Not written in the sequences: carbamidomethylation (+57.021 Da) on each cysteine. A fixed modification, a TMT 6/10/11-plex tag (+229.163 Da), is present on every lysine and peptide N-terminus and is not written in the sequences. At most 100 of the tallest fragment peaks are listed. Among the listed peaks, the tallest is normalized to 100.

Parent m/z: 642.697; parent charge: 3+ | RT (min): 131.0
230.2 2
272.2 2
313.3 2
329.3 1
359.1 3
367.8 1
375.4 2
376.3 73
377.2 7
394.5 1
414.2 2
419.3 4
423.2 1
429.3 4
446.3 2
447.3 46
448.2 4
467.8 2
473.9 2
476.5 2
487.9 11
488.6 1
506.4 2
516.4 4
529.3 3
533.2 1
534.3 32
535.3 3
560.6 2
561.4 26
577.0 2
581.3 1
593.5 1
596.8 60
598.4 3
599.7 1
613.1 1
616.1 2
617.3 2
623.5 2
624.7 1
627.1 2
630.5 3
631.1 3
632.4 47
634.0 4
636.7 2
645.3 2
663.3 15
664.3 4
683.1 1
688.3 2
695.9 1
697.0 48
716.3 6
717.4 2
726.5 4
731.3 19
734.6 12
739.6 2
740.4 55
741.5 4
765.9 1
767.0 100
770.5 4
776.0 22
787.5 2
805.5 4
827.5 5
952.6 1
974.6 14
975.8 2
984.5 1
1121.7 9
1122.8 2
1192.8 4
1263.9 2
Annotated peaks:
y1	376.3
y2	447.3
y3	534.3
y4	663.3
y5	734.6
y6	805.5
b3	529.3
b5	770.5
b6	827.5
b7	974.6
b7(2+)	487.9
b8	1121.7
b8(2+)	561.4
b9	1192.8
b9(2+)	596.8
b10(2+)	632.4
b11(2+)	697.0
b12(2+)	740.4
b13(2+)	776.0
y2-H2O	429.3
y3-H2O	516.4
y6-H2O	787.5
b12-H2O(2+)	731.3
b13-H2O(2+)	767.0
y1 isotope	377.2
y2 isotope	448.2
y3 isotope	535.3
y4 isotope	664.3
b7 isotope	975.8
b8 isotope	1122.8
Match: VAELQGFFAAESAK [secure, 99%]
Share of listed intensity explained: 87%
Source protein: SH3 domain-containing protein (PAPYR_3065, A0ABQ8UNQ7)
Residues: 217-230
Protein's organism: Paratrimastix pyriformis

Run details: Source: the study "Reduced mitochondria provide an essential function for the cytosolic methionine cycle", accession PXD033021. The sample comes from Paratrimastix pyriformis. Conditions of this sample: material: cells; tmt channels: differential centrifugation subcellular fractions (LOPIT). The protease here was trypsin. Fragmentation by CID; spectra measured on Orbitrap Fusion. Low-resolution MS/MS; allow 0.5 m/z on fragment masses.